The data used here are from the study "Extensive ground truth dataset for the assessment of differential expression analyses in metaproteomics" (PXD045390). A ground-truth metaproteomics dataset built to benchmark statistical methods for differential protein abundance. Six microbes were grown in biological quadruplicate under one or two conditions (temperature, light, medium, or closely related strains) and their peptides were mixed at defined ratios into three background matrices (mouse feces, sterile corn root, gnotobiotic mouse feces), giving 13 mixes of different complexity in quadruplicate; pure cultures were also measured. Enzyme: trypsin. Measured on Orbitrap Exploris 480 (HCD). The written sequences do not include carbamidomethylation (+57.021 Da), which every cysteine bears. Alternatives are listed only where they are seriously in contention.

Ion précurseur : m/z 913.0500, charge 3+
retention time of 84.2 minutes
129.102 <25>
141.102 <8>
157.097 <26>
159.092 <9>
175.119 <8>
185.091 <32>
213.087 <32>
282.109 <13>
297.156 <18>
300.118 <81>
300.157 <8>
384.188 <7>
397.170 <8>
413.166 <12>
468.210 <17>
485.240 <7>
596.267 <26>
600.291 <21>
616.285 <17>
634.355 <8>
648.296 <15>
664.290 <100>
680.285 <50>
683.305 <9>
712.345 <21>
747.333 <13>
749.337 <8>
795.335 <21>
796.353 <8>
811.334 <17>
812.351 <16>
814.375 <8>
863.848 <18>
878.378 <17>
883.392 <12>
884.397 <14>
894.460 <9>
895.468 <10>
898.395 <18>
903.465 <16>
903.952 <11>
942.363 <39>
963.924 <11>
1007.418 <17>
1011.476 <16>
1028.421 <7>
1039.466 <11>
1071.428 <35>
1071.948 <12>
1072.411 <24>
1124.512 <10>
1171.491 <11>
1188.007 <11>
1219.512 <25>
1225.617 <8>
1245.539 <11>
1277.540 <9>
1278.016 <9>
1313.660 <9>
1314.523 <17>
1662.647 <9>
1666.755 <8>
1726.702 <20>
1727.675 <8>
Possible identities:
#1 SPDPAQSEAKPEADGWEMMPGM[Oxidation]M[Oxidation]GR, doubtful, 35%
#2 SPDPAQSEAKPEADGWEMM[Oxidation]PGM[Oxidation]MGR, doubtful, 25%
#3 SPDPAQSEAKPEADGWEMM[Oxidation]PGMM[Oxidation]GR, doubtful, 20%
#4 SPDPAQSEAKPEADGWEM[Oxidation]MPGM[Oxidation]MGR, doubtful, 10%
Precursor neutral mass: 2736.128 Da
Fragment ions for the leading candidate: 175.119 -> y1; 680.285 -> y6; 811.334 -> y7; 942.363 -> y8; 1071.428 -> y9; 1314.523 -> y11; 1726.702 -> y15; 863.848 -> y15²⁺; 1219.512 -> y22²⁺; 185.091 -> b2; 300.118 -> b3; 397.170 -> b4; 468.210 -> b5; 596.267 -> b6; 683.305 -> b7; 812.351 -> b8; 883.392 -> b9; 1011.476 -> b10; 1666.755 -> b16; 898.395 -> b17²⁺; 963.924 -> b18²⁺; 616.285 -> y6-CH4SO; 747.333 -> y7-CH4SO; 1007.418 -> y9-CH4SO; 282.109 -> b3-H2O; 1171.491 -> b22-NH3²⁺; 157.097 -> a2; 213.087 -> PD internal; 297.156 -> PAQ internal; 384.188 -> PAQS internal; 413.166 -> PEAD internal; 159.092 -> W immonium